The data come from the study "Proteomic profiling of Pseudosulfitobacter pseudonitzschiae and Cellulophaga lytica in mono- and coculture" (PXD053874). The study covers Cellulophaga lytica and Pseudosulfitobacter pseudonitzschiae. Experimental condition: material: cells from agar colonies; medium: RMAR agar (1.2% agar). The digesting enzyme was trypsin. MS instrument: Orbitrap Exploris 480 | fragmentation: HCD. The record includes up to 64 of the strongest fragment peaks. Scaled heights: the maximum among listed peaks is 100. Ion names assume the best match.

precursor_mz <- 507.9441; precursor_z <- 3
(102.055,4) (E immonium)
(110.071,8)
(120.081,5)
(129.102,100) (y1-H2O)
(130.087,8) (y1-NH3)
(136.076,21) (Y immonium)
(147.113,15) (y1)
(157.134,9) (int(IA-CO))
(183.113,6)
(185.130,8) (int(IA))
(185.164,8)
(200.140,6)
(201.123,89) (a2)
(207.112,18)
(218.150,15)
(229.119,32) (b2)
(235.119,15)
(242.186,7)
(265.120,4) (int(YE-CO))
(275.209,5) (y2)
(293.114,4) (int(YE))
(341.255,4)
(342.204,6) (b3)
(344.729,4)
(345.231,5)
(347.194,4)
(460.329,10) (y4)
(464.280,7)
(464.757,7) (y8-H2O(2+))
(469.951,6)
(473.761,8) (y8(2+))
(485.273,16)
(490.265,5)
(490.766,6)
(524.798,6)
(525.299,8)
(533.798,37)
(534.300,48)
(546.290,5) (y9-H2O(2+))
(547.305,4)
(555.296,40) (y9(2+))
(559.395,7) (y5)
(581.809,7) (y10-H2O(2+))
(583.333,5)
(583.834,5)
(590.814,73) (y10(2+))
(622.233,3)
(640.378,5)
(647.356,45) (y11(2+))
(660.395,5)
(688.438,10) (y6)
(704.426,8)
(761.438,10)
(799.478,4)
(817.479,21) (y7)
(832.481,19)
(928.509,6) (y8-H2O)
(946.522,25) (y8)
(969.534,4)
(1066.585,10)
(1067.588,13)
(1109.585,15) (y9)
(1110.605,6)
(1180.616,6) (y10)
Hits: {"DLIAYEEEVGKKK": "high"}
Modifications: none | Chemical formula: C68H112N16O23 | Precursor mass error: +1.2 ppm | Matched intensity: 63% | Backbone bonds with an ion: 10 of 12 | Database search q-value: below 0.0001 | Organism: Cellulophaga lytica | Observed mass: 1520.810 Da
Looks chimeric with: LKLVPHATLSIEAK, 3+, precursor 507.31. Ions: y2 218.15, b2 242.19, y3 347.19, y5 547.31, y6 660.40, y7 761.44, y8 832.48, y9 969.53, y10 1066.59